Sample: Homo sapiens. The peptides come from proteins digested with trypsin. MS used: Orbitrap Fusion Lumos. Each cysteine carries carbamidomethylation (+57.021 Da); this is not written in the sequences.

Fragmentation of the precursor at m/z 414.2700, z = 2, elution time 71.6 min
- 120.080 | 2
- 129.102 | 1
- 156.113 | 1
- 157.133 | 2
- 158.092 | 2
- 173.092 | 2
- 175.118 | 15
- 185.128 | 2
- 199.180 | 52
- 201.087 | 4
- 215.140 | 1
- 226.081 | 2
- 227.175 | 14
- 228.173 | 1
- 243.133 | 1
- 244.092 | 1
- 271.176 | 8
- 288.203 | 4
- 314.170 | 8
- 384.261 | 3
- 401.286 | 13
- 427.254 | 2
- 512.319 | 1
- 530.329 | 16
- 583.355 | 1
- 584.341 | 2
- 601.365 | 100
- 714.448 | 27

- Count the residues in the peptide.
  Length: 7 residues.

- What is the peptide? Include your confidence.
  LLAEILR [highly likely]; LLAELLR [less likely]; IIAELLR [less likely]
The I/L forms fit the peaks equally well.

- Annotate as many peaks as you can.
  175.118 y1 +R | 288.203 y2 +L | 401.286 y3 +I | 530.329 y4 +E | 601.365 y5 +A | 714.448 y6 +L | 227.175 b2 +LL | 427.254 b4 +AE | 158.092 y1-NH3 | 271.176 y2-NH3 | 384.261 y3-NH3 | 512.319 y4-H2O | 583.355 y5-H2O | 584.341 y5-NH3 | 199.180 a2 | 157.133 LA-CO internal | 173.092 AE-CO internal | 185.128 LA internal | 201.087 AE internal | 215.140 EI-CO internal | 243.133 EI internal | 314.170 LAE internal

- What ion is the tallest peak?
  mz=601.365; ion=y5; description=the last 5 residues (AEILR), charge 1+